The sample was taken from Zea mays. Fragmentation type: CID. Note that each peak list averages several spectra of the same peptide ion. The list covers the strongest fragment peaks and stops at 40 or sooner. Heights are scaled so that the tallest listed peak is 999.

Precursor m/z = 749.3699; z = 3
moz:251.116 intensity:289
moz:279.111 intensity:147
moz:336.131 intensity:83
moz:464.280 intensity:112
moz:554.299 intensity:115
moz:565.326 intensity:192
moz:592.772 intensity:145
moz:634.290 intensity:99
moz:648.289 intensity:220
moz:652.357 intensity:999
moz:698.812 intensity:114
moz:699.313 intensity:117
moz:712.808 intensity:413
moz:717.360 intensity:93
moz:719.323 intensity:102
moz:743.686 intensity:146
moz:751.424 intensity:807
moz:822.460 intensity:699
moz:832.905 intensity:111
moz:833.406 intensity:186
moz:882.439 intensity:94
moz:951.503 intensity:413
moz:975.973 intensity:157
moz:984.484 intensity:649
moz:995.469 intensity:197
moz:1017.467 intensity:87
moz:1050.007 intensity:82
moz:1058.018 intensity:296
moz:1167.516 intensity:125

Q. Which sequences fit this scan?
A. MFGFVHLYN(+0.98)GQEAVSTGFIK - very strong, 98%

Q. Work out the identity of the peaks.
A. y6+ at 652.357; y7+ at 751.424; y8+ at 822.460; y18++ at 984.484; b12++ at 712.808; y9+ at 951.503; y19++ at 1058.018; a2+ at 251.116; b11++ at 648.289; b8+ at 995.469; y5+ at 565.326; y15++ isotope at 833.406; y18-NH3++ at 975.973; b2+ at 279.111; precursor-NH3+++ at 743.686; b10+ at 1167.516; y4+ at 464.280; y15++ at 832.905; b6+ at 719.323; y16++ at 882.439; b3+ at 336.131

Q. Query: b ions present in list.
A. b2, b3, b6, b8, b10, b11 and b12.

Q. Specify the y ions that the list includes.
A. y4, y5, y6, y7, y8, y9, y15, y16, y18 and y19.